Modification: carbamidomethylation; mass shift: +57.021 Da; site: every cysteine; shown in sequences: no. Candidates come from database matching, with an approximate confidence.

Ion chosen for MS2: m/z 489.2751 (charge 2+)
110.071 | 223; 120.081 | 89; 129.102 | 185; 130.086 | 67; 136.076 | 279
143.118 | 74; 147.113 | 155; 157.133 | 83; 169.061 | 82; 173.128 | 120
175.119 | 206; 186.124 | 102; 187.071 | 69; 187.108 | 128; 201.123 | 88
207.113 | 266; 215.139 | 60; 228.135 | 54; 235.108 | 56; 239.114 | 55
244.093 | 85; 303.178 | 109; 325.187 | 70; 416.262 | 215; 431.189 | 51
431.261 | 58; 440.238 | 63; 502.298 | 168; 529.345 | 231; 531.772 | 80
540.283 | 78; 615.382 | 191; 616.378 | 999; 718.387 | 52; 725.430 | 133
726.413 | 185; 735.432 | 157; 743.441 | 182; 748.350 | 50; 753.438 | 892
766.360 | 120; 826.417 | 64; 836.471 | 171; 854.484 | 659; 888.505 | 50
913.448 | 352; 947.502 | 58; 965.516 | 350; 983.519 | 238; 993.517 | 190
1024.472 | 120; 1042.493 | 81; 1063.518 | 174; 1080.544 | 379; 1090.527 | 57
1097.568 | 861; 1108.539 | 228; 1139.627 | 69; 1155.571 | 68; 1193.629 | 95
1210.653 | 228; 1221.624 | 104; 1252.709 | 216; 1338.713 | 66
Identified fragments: 147.113 -> y1 | 431.261 -> y4 | 502.298 -> y5 | 615.382 -> y6 | 743.441 -> y7 | 235.108 -> b2 | 129.102 -> y1-H2O | 130.086 -> y1-NH3 | 726.413 -> y7-NH3 | 207.113 -> a2 | 136.076 -> imm. Y
Proposed sequence: AYQIANGLK, probability 90%
Calculated monoisotopic mass: 976.5342 Da
Precursor mass error: +1.5 ppm
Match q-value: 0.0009
Observed mass: 976.536 Da
Specificity: one end was not made by the enzyme

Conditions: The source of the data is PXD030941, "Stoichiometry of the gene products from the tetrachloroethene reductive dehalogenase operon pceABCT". Digestion: trypsin. The mass spectrometer was Orbitrap Exploris 480.